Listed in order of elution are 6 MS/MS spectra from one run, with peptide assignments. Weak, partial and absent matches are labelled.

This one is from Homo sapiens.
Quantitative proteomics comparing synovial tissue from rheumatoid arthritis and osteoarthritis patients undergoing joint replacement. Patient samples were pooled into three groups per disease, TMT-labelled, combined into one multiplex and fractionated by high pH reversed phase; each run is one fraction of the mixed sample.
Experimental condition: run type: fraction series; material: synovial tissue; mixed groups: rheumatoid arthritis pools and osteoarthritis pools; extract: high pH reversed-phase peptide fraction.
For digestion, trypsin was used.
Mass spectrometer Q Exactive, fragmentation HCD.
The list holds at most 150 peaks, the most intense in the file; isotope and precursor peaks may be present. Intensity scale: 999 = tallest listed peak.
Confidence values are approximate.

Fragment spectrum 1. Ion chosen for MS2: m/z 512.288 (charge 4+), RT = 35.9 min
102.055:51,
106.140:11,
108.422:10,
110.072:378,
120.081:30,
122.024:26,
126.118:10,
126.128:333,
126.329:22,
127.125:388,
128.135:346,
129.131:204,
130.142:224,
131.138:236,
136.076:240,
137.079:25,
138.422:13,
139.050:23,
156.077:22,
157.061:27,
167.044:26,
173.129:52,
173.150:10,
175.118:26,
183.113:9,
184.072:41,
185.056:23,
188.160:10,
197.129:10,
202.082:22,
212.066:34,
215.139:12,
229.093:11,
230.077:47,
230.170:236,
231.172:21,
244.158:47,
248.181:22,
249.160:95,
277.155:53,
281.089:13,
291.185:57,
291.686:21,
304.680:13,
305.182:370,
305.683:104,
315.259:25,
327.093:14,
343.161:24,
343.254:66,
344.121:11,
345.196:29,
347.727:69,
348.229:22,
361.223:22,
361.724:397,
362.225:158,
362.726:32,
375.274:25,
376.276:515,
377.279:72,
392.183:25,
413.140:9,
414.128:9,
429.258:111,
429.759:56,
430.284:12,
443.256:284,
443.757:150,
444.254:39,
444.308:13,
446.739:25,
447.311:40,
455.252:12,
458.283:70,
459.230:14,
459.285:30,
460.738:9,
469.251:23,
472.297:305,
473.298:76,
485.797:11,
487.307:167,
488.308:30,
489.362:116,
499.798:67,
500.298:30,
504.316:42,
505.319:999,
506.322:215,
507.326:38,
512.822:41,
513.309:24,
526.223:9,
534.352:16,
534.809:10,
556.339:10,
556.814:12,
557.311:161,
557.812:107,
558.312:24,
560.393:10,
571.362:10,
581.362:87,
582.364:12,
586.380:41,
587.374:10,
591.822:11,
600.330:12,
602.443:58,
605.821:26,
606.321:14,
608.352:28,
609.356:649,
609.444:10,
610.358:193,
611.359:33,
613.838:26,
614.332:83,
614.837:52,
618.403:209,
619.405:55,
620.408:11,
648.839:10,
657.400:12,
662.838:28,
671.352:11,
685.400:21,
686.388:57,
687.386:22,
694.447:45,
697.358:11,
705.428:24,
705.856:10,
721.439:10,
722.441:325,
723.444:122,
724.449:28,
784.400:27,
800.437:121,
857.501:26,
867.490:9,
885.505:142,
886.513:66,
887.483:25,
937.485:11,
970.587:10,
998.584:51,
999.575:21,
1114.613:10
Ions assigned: 505.32 [y2]; 609.36 [b3]; 376.28 [y1]; 361.72 [b4^2]; 127.13 [tag reporter]; 110.07 [Imm-H]; 305.18 [b3^2]; 128.14 [tag reporter]; 126.13 [tag reporter]; 722.44 [b4]; 472.30 [b2]; 443.26 [b5^2]; 136.08 [Imm-Y]; 131.14 [tag reporter]; 230.17 [intact tag]; 130.14 [tag reporter]; 506.32 [y2 iso1]; 618.40 [y3]; 129.13 [tag reporter]; 610.36 [b3 iso1]; 487.31 [y2-H2O]; 557.31 [b7^2]; 362.23 [b4^2 iso1]; 443.76 [b5^2 iso1]; 885.51 [b5]; 723.44 [b4 iso1]; 557.81 [b7^2 iso1]; 305.68 [b3^2 iso1]; 249.16 [LY-CO internal]; 581.36 [a3]; 614.33 [b8^2]; 473.30 [b2 iso1]; 377.28 [y1 iso1]; 499.80 [b6^2]; 343.25 [b1]; 886.51 [b5 iso1]; 619.41 [y3 iso1]; 277.16 [LY internal]; 614.84 [b8^2 iso1]; 998.58 [b6]; 102.06 [Imm-E]; 230.08 [N(deam)N internal]; 244.16 [y2-H2O^2]; 694.45 [a4]; 184.07 [NS-H2O internal]; 444.25 [b5^2 iso2]; 507.33 [y2 iso2]; 611.36 [b3 iso2]; 362.73 [b4^2 iso2]; 500.30 [b6^2 iso1]; 488.31 [y2-H2O iso1]; 662.84 [b9-NH3^2]; 724.45 [b4 iso2]; 605.82 [b8-NH3^2]; 315.26 [a1]; 392.18 [YLN(deam) internal]; 137.08 [Imm-Y iso1]; 558.31 [b7^2 iso2]; 705.43 [y4]; 343.16 [LN(deam)N internal]; 202.08 [NS internal]; 231.17 [intact tag iso1]; 606.32 [b8-NH3^2 iso1]; 582.36 [a3 iso1]; 344.12 [N(deam)NN internal]; 671.35 [b9^2]; 620.41 [y3 iso2]; 229.09 [NN internal]; 126.12 [tag reporter]; 970.59 [a6]; 867.49 [b5-H2O]
Candidates:
1. (tmt)-LEHLYLN(deam)NNSIEK(tmt) | 0.65
2. (tmt)-LEHLYLNN(deam)NSIEK(tmt) | 0.25
3. (tmt)-LEHLYLNNN(deam)SIEK(tmt) | 0.10
Protein match: Prolargin (PRELP, P51888)
Protein's organism: Homo sapiens

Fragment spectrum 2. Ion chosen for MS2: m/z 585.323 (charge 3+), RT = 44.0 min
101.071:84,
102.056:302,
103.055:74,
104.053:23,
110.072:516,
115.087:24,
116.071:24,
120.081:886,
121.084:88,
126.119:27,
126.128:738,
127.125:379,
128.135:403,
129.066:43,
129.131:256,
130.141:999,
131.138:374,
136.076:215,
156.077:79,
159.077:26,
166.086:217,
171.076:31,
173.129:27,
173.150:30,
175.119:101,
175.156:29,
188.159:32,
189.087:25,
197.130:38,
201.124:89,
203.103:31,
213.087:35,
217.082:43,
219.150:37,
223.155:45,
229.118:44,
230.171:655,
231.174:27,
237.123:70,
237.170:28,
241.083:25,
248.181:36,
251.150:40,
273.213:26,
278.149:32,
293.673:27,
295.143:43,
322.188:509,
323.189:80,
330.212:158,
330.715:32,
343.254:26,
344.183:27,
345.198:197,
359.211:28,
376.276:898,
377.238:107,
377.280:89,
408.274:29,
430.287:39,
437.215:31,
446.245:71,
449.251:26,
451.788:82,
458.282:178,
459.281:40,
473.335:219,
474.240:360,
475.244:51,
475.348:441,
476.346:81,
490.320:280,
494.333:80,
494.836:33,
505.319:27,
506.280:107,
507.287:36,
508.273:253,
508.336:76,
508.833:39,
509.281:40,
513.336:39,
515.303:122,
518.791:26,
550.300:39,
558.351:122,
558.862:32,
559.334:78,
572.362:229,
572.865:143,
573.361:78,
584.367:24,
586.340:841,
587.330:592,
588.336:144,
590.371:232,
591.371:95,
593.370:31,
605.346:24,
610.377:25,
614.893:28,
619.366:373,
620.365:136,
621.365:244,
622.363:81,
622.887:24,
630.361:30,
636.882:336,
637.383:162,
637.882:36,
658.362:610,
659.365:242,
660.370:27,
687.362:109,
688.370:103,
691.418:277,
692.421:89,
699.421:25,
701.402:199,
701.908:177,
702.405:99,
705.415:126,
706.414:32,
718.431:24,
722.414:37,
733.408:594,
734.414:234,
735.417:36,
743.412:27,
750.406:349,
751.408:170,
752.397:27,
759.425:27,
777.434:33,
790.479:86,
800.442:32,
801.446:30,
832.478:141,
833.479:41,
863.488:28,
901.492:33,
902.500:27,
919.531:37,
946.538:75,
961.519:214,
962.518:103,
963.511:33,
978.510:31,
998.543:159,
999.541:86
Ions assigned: 130.14 [tag reporter]; 120.08 [Imm-F]; 126.13 [tag reporter]; 230.17 [intact tag]; 658.36 [b4]; 587.33 [b3]; 110.07 [Imm-H]; 322.19 [y2]; 128.14 [tag reporter]; 127.13 [tag reporter]; 131.14 [tag reporter]; 474.24 [b2]; 102.06 [Imm-E]; 129.13 [tag reporter]; 659.37 [b4 iso1]; 345.20 [b1]; 998.54 [y8]; 588.34 [b3 iso1]; 687.36 [y5]; 688.37 [y5 iso1]; 175.12 [y1]; 121.08 [Imm-F iso1]; 999.54 [y8 iso1]; 323.19 [y2 iso1]; 559.33 [a3]; 446.25 [a2]; 475.24 [b2 iso1]; 550.30 [y4]; 901.49 [y7]; 800.44 [y6]; 437.22 [y3]; 801.45 [y6 iso1]; 660.37 [b4 iso2]; 231.17 [intact tag iso1]; 902.50 [y7 iso1]; 126.12 [tag reporter]; 344.18 [y5^2]; 449.25 [PTLH internal]
Candidates:
1. (tmt)-DELAPPTLHLDFR via the M+1 peak | 0.99
Modified residues: a TMT 6/10/11-plex tag on the N-terminus
Intensity explained: 44%
Bond coverage: 12 of 12
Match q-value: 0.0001
Protein match: Titin (TTN, Q8WZ42)
Protein's organism: Homo sapiens
Residues the ladder does not order: none

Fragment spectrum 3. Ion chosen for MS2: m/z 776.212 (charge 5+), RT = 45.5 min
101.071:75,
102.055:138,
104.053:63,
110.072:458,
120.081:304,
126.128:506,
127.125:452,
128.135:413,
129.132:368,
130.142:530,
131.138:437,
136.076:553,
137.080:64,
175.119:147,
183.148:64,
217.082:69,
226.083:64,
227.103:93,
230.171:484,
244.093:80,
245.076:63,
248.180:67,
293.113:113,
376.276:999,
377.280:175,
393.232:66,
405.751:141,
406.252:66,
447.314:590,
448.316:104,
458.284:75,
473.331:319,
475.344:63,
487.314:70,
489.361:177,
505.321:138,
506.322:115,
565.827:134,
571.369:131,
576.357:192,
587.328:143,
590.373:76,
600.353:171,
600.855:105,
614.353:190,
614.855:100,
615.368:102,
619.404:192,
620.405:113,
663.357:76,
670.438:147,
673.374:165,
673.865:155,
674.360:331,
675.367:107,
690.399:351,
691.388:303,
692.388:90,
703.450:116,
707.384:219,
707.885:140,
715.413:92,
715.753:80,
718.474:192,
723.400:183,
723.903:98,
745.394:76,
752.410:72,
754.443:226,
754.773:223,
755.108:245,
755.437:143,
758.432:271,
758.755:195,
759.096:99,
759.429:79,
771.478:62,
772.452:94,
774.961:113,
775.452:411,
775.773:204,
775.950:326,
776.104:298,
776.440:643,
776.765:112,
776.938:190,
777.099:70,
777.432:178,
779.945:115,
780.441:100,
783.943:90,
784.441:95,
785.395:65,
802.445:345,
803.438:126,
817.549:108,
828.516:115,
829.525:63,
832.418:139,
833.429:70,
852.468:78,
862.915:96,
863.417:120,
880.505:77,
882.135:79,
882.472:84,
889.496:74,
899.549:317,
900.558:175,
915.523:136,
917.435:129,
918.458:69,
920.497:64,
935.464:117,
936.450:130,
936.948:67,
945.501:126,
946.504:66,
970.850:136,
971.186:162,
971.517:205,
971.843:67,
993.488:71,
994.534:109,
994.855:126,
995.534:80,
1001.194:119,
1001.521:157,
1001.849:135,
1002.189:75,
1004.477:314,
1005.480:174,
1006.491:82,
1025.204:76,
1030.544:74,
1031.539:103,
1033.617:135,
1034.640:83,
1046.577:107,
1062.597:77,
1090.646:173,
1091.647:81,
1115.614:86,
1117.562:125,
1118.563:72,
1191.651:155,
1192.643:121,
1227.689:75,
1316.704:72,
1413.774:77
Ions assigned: no assignments
Candidates: no reliable match

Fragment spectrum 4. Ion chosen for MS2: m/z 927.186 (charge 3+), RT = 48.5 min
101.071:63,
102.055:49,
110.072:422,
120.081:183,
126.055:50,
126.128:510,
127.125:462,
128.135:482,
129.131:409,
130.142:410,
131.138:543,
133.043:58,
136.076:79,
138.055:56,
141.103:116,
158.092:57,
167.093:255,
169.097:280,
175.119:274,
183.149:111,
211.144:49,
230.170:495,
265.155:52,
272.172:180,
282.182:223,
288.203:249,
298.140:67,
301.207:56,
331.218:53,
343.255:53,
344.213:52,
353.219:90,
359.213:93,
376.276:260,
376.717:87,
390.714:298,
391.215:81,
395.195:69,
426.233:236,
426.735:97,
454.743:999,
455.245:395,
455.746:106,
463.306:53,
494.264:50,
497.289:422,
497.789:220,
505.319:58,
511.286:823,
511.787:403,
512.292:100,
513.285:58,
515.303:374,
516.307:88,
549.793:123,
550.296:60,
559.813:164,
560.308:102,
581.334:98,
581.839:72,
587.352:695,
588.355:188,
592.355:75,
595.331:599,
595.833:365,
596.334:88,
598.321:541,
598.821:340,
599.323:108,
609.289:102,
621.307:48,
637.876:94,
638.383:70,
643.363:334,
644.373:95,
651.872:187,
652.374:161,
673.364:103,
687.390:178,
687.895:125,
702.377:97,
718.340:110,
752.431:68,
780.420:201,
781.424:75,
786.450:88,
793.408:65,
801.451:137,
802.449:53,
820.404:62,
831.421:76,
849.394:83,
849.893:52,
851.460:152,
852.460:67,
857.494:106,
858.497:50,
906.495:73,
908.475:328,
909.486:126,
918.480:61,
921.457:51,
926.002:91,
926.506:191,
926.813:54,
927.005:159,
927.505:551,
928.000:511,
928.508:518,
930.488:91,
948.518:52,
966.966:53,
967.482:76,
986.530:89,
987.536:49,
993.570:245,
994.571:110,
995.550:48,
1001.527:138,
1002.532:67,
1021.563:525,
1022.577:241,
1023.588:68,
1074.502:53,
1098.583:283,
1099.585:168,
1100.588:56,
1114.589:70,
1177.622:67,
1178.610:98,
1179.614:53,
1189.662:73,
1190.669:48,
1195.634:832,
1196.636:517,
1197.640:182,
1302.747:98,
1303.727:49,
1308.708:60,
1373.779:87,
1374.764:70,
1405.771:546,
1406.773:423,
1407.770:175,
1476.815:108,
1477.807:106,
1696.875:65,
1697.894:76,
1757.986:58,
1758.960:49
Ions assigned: 454.74 [b7^2]; 1195.63 [y11]; 511.29 [b8^2]; 587.35 [y5]; 595.33 [b10^2]; 1405.77 [y13]; 131.14 [tag reporter]; 598.32 [y11^2]; 1021.56 [b8]; 1196.64 [y11 iso1]; 126.13 [tag reporter]; 230.17 [intact tag]; 128.14 [tag reporter]; 127.13 [tag reporter]; 1406.77 [y13 iso1]; 497.29 [b3-H2O]; 110.07 [Imm-H]; 130.14 [tag reporter]; 129.13 [tag reporter]; 511.79 [b8^2 iso1]; 455.25 [b7^2 iso1]; 515.30 [b3]; 595.83 [b10^2 iso1]; 598.82 [y11^2 iso1]; 643.36 [b4]; 908.48 [b7]; 390.71 [b5^2]; 1098.58 [y10]; 169.10 [PA internal]; 175.12 [y1]; 288.20 [y2]; 993.57 [a8]; 426.23 [b6^2]; 282.18 [LPA internal]; 780.42 [b5]; 588.36 [y5 iso1]; 651.87 [b11^2]; 1197.64 [y11 iso2]; 687.39 [b12^2]; 1407.77 [y13 iso2]; 1099.59 [y10 iso1]; 559.81 [b9^2]; 652.37 [b11^2 iso1]; 851.46 [b6]; 1001.53 [y9]; 801.45 [y7]; 909.49 [b7 iso1]; 687.90 [b12^2 iso1]; 549.79 [y10^2]; 141.10 [PA-CO internal]; 183.15 [LP-CO internal]; 994.57 [a8 iso1]; 1476.82 [y14]; 599.32 [y11^2 iso2]; 1477.81 [y14 iso1]; 455.75 [b7^2 iso2]; 609.29 [PPAEVD internal]; 512.29 [b8^2 iso2]; 1178.61 [y11-NH3]; 1302.75 [b11]; 702.38 [y6]; 426.74 [b6^2 iso1]; 930.49 [y8]; 353.22 [PALA internal]; 786.45 [y15-H2O^2]; 596.33 [b10^2 iso2]; 516.31 [b3 iso1]; 1373.78 [b12]; 391.22 [b5^2 iso1]; 781.42 [b5 iso1]; 1189.66 [b10]; 395.20 [PPAE internal]; 752.43 [a5]; 1177.62 [y11-H2O]; 1002.53 [y9 iso1]; 298.14 [PAE internal]; 852.46 [b6 iso1]; 101.07 [Imm-Q]; 1308.71 [y12]; 550.30 [y10^2 iso1]; 1757.99 [y17]; 158.09 [y1-NH3]; 1100.59 [y10 iso2]; 1179.61 [y11-NH3 iso1]; 343.26 [b1]; 802.45 [y7 iso1]; 494.26 [PPAEV internal]; 102.06 [Imm-E]; 211.14 [LP internal]; 1190.67 [b10 iso1]
Candidates:
1. (tmt)-LGDQHAGLPALAPIPPAEVDGLEIR via the M+1 peak | 0.99
Modified residues: a TMT 6/10/11-plex tag on the N-terminus
Intensity explained: 76%
Bond coverage: 21 of 24
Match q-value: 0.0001
Protein match: Thrombospondin-3 (THBS3, P49746)
Protein's organism: Homo sapiens
Residues the ladder does not order: G2-D3, G21-E23

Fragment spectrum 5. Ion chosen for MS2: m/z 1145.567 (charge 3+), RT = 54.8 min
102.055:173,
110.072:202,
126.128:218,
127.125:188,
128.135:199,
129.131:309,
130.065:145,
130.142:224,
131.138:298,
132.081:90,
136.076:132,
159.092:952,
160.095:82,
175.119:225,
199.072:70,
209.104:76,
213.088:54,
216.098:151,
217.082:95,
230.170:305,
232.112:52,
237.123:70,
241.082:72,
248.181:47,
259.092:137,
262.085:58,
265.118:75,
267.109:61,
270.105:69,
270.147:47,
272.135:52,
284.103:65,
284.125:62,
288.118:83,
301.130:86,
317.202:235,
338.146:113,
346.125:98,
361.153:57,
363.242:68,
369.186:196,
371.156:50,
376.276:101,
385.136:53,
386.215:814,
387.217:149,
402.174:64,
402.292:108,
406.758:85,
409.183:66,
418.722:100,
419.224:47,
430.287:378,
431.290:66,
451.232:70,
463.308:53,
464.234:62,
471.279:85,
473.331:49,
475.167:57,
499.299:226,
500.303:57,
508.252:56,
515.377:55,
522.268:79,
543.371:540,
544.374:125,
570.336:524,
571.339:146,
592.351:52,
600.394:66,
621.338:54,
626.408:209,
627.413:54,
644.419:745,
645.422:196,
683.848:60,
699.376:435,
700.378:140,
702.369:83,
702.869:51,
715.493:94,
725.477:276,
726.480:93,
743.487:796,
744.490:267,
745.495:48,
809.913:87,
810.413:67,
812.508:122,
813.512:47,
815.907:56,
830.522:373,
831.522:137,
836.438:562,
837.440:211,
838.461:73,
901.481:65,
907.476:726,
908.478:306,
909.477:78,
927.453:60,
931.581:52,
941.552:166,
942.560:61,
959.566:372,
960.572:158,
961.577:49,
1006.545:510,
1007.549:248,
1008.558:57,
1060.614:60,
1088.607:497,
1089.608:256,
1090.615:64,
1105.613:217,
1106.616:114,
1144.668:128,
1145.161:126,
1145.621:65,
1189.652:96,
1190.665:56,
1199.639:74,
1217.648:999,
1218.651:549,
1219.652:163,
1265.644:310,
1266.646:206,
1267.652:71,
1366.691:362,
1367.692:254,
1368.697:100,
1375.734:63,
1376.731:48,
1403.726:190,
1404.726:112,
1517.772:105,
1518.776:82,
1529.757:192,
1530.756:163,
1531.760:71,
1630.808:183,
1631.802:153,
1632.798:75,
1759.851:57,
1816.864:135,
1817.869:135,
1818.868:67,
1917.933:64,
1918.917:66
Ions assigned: 1217.65 [b9]; 159.09 [Imm-W]; 386.22 [y3]; 743.49 [b5]; 644.42 [b4]; 907.48 [y8]; 836.44 [y7]; 1218.65 [b9 iso1]; 543.37 [b3]; 570.34 [y5]; 1006.55 [y9]; 1088.61 [b8]; 699.38 [y6]; 430.29 [b2]; 830.52 [b6]; 959.57 [b7]; 1366.69 [y12]; 1265.64 [y11]; 129.13 [tag reporter]; 908.48 [y8 iso1]; 230.17 [intact tag]; 131.14 [tag reporter]; 725.48 [b5-H2O]; 744.49 [b5 iso1]; 1089.61 [b8 iso1]; 1367.69 [y12 iso1]; 1007.55 [y9 iso1]; 317.20 [b1]; 499.30 [y4]; 175.12 [y1]; 130.14 [tag reporter]; 126.13 [tag reporter]; 1105.61 [y10]; 837.44 [y7 iso1]; 626.41 [b4-H2O]; 1266.65 [y11 iso1]; 110.07 [Imm-H]; 128.14 [tag reporter]; 645.42 [b4 iso1]; 369.19 [y3-NH3]; 1529.76 [y13]; 1403.73 [b10]; 127.13 [tag reporter]; 1630.81 [y14]; 102.06 [Imm-E]; 941.55 [b7-H2O]; 1530.76 [y13 iso1]; 1219.65 [b9 iso2]; 960.57 [b7 iso1]; 1631.80 [y14 iso1]; 216.10 [NT internal]; 387.22 [y3 iso1]; 571.34 [y5 iso1]; 700.38 [y6 iso1]; 259.09 [EE internal]; 831.52 [b6 iso1]; 1816.86 [y16]; 1817.87 [y16 iso1]; 136.08 [Imm-Y]; 544.37 [b3 iso1]; 812.51 [b6-H2O]; 1106.62 [y10 iso1]; 338.15 [AHE internal]; 1404.73 [b10 iso1]; 402.29 [a2]; 1517.77 [b11]; 418.72 [y7^2]; 1368.70 [y12 iso2]; 346.13 [SEE internal]; 1189.65 [a9]; 217.08 [SE internal]; 715.49 [a5]; 726.48 [b5-H2O iso1]; 301.13 [WN internal]; 288.12 [TGE internal]; 1518.78 [b11 iso1]; 160.10 [Imm-W iso1]; 909.48 [y8 iso2]; 209.10 [AH internal]; 265.12 [TY internal]; 1632.80 [y14 iso2]; 1199.64 [b9-H2O]; 241.08 [EE-H2O internal]; 1531.76 [y13 iso2]; 1267.65 [y11 iso2]; 451.23 [HEAL internal]; 237.12 [TY-CO internal]; 199.07 [SE-H2O internal]; 1818.87 [y16 iso2]; 431.29 [b2 iso1]; 409.18 [AHEA internal]; 1090.62 [b8 iso2]; 1375.73 [a10]; 942.56 [b7-H2O iso1]; 267.11 [HE internal]; 1060.61 [a8]; 683.85 [y12^2]; 262.09 [TC(cam) internal]; 361.15 [TC(cam)V internal]; 1759.85 [y15]; 475.17 [SEEE internal]; 1008.56 [y9 iso2]; 500.30 [y4 iso1]; 1190.67 [a9 iso1]; 815.91 [y14^2]; 515.38 [a3]; 627.41 [b4-H2O iso1]; 272.14 [y2-NH3]; 961.58 [b7 iso2]; 745.50 [b5 iso2]; 1376.73 [a10 iso1]; 813.51 [b6-H2O iso1]; 419.22 [y7^2 iso1]
Candidates:
1. (tmt)-SILTVSEEEWNTGETYTC(cam)VVAHEALPNR | 0.99
Modified residues: a TMT 6/10/11-plex tag on the N-terminus and carbamidomethylation on C18
Intensity explained: 90%
Bond coverage: 26 of 27
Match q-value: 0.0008
Protein match: Immunoglobulin heavy constant mu (IGHM, P01871)
Protein's organism: Homo sapiens
Residues the ladder does not order: P26-N27

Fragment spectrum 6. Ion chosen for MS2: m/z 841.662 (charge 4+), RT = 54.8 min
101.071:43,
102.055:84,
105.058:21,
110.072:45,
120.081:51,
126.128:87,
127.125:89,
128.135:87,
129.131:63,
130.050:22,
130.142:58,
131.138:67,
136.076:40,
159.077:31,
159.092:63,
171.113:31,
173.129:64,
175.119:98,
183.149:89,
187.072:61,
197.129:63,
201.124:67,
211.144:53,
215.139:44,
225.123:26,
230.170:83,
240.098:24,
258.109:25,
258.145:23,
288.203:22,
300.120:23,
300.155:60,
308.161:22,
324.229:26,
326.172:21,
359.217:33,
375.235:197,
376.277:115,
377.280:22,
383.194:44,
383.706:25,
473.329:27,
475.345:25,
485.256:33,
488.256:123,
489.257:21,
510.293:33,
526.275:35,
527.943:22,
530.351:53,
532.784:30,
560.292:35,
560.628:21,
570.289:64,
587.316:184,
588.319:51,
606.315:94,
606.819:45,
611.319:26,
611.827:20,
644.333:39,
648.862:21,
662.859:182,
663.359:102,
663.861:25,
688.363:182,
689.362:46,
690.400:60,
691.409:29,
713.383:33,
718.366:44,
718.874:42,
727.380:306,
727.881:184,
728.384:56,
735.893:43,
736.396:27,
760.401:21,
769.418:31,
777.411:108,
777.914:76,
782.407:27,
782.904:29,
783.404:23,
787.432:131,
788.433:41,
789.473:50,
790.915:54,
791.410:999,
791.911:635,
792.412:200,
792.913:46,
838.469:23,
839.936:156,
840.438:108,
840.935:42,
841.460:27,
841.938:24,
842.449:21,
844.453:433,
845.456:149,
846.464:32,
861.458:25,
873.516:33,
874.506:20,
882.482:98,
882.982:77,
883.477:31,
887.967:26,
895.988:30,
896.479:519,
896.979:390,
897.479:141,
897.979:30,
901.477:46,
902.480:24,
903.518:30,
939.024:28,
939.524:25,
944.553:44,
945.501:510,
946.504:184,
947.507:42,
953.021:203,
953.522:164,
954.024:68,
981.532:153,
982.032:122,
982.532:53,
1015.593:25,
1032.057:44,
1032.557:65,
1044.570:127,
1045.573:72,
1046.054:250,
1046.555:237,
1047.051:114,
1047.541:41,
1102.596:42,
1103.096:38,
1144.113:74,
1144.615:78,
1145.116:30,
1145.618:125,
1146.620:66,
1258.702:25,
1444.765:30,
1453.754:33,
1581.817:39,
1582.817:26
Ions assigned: 376.28 [y1]; 127.13 [tag reporter]; 126.13 [tag reporter]; 128.14 [tag reporter]; 102.06 [Imm-E]; 230.17 [intact tag]; 131.14 [tag reporter]; 159.09 [Imm-W]; 129.13 [tag reporter]; 130.14 [tag reporter]; 530.35 [y3]; 110.07 [Imm-H]; 718.37 [b12^2]; 136.08 [Imm-Y]; 526.28 [b8^2]; 473.33 [y2]; 611.32 [b10^2]; 383.71 [b5^2]; 861.46 [y6]; 377.28 [y1 iso1]; 760.40 [y5]; 611.83 [b10^2 iso1]
Candidates:
1. (tmt)-DGIHNVEGVAVDWMGDNLYWTDDGPK(tmt) via the M+2 peak | 0.55
2. (tmt)-DGIHNVEGVAVDWMGDN(deam)LYWTDDGPK(tmt) via the M+1 peak | 0.10